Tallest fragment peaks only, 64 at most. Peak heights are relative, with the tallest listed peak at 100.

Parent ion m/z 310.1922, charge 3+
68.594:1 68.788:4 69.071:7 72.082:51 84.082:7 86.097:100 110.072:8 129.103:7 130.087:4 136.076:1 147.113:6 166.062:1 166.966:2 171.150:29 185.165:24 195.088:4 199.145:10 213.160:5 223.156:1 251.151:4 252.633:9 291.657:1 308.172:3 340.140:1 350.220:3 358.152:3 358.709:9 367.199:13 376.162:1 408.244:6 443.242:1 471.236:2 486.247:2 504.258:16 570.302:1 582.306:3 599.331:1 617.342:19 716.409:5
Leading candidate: IVVLHGYK, probability 99%
Molecular formula: C45H73N11O10
Explained intensity: 93%
Bond coverage: 6 of 7
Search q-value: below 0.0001
Source protein: Cytochrome P450 2E1 (Cyp2e1, Q05421)
Taxon: Mus musculus
Precursor neutral mass: 927.555 Da
Ion assignments: 72.082 -> V immonium; 84.082 -> K-NH3 immonium; 86.097 -> L/I immonium; 110.072 -> H immonium; 129.103 -> y1-H2O+; 130.087 -> y1-NH3+; 136.076 -> Y immonium; 147.113 -> y1+; 171.150 -> int(VV-CO); 185.165 -> a2+; 195.088 -> int(HG); 199.145 -> int(VV); 213.160 -> b2+; 223.156 -> int(LH-CO); 251.151 -> int(LH); 252.633 -> y4++; 308.172 -> int(LHG); 350.220 -> int(VLH); 358.152 -> int(HGY); 358.709 -> y6++; 367.199 -> y3+; 408.244 -> y7++; 471.236 -> int(LHGY); 486.247 -> y4-H2O+; 504.258 -> y4+; 617.342 -> y5+; 716.409 -> y6+

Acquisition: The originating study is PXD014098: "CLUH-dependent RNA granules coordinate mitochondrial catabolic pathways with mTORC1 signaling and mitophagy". Sample from Mus musculus. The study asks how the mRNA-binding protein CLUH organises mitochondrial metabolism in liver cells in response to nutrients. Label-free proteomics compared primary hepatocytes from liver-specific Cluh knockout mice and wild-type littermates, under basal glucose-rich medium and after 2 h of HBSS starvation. Sample details: material: primary hepatocytes; genotype: liver-specific Cluh knockout. Proteolysis: trypsin. The mass spectrometer used was Q Exactive, with HCD as the fragmentation method.